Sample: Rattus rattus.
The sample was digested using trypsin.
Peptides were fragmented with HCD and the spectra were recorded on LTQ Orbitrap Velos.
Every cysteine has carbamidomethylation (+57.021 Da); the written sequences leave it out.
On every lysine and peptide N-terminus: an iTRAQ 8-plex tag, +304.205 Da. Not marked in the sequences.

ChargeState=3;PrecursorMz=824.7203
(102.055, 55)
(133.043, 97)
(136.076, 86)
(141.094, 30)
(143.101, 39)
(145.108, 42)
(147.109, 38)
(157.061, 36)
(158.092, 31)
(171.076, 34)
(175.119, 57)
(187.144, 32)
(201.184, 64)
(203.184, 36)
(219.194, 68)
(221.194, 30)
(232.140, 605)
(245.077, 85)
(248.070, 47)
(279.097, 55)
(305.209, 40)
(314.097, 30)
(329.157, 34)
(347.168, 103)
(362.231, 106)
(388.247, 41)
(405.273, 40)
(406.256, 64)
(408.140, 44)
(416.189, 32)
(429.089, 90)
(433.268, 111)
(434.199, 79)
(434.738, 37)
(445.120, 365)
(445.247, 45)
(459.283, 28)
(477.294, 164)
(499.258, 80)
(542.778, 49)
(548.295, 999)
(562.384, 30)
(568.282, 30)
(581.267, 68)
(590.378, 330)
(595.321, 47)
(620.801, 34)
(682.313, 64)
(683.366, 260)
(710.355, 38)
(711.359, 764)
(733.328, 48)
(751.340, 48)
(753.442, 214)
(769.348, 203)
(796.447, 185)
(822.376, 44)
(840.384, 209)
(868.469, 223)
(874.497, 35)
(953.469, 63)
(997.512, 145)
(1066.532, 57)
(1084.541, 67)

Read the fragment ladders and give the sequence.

Precursor (3+) at m/z 824.7203: neutral mass 2471.139 Da.

y series, reading in from the C-terminus, initial value water plus a proton (19.018):
y1 175.119: +156.101 = R
y2 232.140: +57.021 = G
y3 347.168: +115.028 = a gap consistent with D
y4 434.199: +87.031 = S
y5 581.267: +147.068 = F
y6 682.313: +101.046 = T
y7 769.348: +87.035 = S
y8 840.384: +71.036 = A
y9 953.469: +113.085 = L/I
Last y ion to MH+: 1518.68 = an unassigned stretch

b-ion series, N-terminus onward, starting at 1.007 (a proton):
b1 406.256: +405.249 = T with the terminal +304.21
b2 477.294: +71.038 = A
b3 590.378: +113.084 = L/I
b4 753.442: +163.064 = Y
b5 868.469: +115.027 = D
b6 997.512: +129.043 = E
b7 1084.541: +87.029 = S

Joining the ladders at b 1084.541 and y 953.469: 435.14 = an unassigned stretch

These steps get as far as TALYDES(435.14 Da)LASTFS(115.028 Da)GR, leaving the gaps open. L is written for L/I.

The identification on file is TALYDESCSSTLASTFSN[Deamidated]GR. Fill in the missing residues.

- C[Carbamidomethyl]SST: calculated 435.142, observed 435.14
- N[Deamidated]: calculated 115.027, observed 115.028
The whole peptide comes to 2471.143 Da, against 2471.139 measured.

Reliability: 0.99
What each peak is: 102.055 immonium E | 133.043 immonium C(cam) | 136.076 immonium Y | 158.092 y(1)-NH3 | 175.119 y(1) | 232.140 y(2) | 245.077 internal DE | 248.070 internal SC | 279.097 internal YD | 305.209 whole tag | 329.157 y(3)-H2O | 347.168 y(3) | 406.256 b(1) | 408.140 internal YDE | 416.189 y(4)-H2O | 434.199 y(4) | 459.283 b(2)-H2O | 477.294 b(2) | 562.384 a(3) | 581.267 y(5) | 590.378 b(3) | 682.313 y(6) | 751.340 y(7)-H2O | 753.442 b(4) | 769.348 y(7) | 822.376 y(8)-H2O | 840.384 y(8) | 868.469 b(5) | 953.469 y(9) | 997.512 b(6) | 1066.532 b(7)-H2O | 1084.541 b(7)